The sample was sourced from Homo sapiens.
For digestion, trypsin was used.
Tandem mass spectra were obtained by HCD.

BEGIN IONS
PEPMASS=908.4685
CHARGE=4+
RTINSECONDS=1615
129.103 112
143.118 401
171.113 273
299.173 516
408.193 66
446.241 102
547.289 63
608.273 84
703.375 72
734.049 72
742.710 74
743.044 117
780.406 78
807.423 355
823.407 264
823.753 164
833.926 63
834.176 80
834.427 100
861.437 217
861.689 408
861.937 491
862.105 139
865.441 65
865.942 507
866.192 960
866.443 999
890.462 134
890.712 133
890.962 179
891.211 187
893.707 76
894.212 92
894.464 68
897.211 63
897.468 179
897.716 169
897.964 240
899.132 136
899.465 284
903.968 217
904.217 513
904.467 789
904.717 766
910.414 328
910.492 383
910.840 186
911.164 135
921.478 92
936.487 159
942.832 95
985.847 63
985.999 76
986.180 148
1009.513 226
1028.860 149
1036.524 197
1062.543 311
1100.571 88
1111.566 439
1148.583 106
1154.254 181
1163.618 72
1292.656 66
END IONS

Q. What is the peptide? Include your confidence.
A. AVQFTEEKLGQAEKTELDAHLENLLSKAEC(cam)TK (confident)

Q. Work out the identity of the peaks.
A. y1-18 (129.103), a2 (143.118), b2 (171.113), b3 (299.173), y3 (408.193), b4 (446.241), b5 (547.289), y5 (608.273), y12^2 (703.375), y19^3 (734.049), b20^3 (742.710), b20^3 M+1 (743.044), b14^2 (780.406), y14^2 (807.423), y7 (823.407), y29^4 (833.926), y29^4 M+1 (834.176), y29^4 M+2 (834.427), b23^3 (861.437), y30^4 (865.942), y30^4 M+1 (866.192), y30^4 M+2 (866.443), y31^4 (890.712), y31^4 M+1 (890.962), y31^4 M+2 (891.211), b24^3 (899.132), b24^3 M+1 (899.465), p-18^4 (903.968), p-17^4 (904.217), p-17^4 M+1 (904.467), p-17^4 M+2 (904.717), y16^2 (921.478), y8 (936.487), y25^3 (942.832), y26^3 (985.847), y17^2 (985.999), y26^3 M+1 (986.180), b18^2 (1009.513), y27^3 (1028.860), y18^2 (1036.524), y28^3 (1062.543), y19^2 (1100.571), y29^3 (1111.566), y30^3 (1154.254), y10 (1163.618), y11 (1292.656)